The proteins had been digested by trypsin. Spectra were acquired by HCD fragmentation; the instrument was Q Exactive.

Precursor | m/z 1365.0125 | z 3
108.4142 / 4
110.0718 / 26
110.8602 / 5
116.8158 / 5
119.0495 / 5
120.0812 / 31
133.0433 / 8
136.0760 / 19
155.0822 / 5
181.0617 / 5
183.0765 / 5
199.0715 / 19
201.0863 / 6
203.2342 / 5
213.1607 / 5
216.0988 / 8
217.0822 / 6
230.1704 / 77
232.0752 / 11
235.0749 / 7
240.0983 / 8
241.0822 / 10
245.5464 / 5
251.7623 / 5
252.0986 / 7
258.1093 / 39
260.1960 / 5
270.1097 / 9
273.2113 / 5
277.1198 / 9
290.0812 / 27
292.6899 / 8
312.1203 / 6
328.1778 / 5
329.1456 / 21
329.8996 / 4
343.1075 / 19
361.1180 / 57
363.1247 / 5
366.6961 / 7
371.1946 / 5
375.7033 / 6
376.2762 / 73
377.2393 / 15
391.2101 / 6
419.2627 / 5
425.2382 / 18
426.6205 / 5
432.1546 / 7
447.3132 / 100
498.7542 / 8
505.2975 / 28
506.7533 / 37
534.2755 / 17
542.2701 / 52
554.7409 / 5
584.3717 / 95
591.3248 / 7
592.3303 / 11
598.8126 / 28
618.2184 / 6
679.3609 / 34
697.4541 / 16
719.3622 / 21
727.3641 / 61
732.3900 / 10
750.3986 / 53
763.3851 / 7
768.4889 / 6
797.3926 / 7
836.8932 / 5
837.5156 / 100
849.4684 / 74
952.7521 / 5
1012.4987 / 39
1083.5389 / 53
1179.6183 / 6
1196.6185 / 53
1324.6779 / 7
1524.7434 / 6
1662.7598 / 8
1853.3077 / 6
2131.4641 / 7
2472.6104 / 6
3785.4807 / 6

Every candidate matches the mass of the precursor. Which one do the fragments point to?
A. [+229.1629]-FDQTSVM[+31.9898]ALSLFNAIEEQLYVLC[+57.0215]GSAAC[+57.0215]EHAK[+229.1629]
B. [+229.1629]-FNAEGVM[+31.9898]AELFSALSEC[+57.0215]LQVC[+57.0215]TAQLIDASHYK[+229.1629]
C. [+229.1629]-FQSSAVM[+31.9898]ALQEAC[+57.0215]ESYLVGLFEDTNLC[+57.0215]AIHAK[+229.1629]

C.

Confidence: highly likely, 90%
Peaks accounted for: 447.3132 is y2; 584.3717 is y3; 230.1704 is tag ion; 849.4684 is b6; 376.2762 is y1; 361.1180 is internal EAC[+57.0215]; 1196.6185 is b9; 750.3986 is b5; 1083.5389 is b8; 258.1093 is internal QE; 1012.4987 is b7; 679.3609 is b4; 120.0812 is imm(F); 505.2975 is b2; 290.0812 is internal C[+57.0215]E; 110.0718 is imm(H); 329.1456 is internal QEA; 199.0715 is internal ES-18; 136.0760 is imm(Y); 343.1075 is internal EAC[+57.0215]-18; 697.4541 is y4; 377.2393 is b1; 592.3303 is b3; 232.0752 is internal AC[+57.0215]; 732.3900 is b5-18; 277.1198 is internal FE; 216.0988 is internal QS; 240.0983 is internal QE-18; 292.6899 is y3^2+; 133.0433 is imm(C(cam)); 235.0749 is internal M[+31.9898]A; 1324.6779 is b10; 768.4889 is y5; 201.0863 is internal EA; 217.0822 is internal ES; 371.1946 is internal LQE; 213.1607 is internal LV; 183.0765 is internal EA-18